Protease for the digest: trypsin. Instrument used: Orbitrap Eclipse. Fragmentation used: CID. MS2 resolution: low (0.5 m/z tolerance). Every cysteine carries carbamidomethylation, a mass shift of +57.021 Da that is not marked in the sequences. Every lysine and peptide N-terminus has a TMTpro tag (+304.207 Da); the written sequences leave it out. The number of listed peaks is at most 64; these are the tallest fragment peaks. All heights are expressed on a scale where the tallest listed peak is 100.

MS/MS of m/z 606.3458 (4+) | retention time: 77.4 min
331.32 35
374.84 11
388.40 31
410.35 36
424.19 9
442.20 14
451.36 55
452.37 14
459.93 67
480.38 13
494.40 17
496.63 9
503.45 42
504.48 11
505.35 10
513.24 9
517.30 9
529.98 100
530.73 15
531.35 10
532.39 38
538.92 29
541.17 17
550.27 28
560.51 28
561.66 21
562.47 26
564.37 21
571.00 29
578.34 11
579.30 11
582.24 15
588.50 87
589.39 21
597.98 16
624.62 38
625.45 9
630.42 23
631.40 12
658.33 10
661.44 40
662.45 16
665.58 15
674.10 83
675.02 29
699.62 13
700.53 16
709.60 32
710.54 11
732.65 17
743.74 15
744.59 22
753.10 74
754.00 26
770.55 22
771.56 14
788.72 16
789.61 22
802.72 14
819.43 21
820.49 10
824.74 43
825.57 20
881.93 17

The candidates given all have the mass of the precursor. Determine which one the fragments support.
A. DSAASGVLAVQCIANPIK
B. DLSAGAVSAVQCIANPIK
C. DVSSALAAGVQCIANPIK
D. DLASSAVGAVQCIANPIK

Choose B, DLSAGAVSAVQCIANPIK. Matched b and y ion counts: 12 for A, 14 for B, 10 for C and 11 for D.

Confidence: secure
Fragment matches:
y(3)^2: 331.32
y(4)^2: 388.40
y(1): 451.36
y(1) 13C: 452.37
b(9)-H2O^2: 529.98
b(9)^2: 538.92
y(2): 564.37
b(10)^2: 588.50
y(8)^2: 624.62
y(3): 661.44
y(3) 13C: 662.45
y(9)^2: 674.10
y(10)^2: 709.60
b(12)^2: 732.65
y(11)^2: 753.10
y(12)^2: 802.72
b(6): 819.43
b(6) 13C: 820.49
b(14)^2: 824.74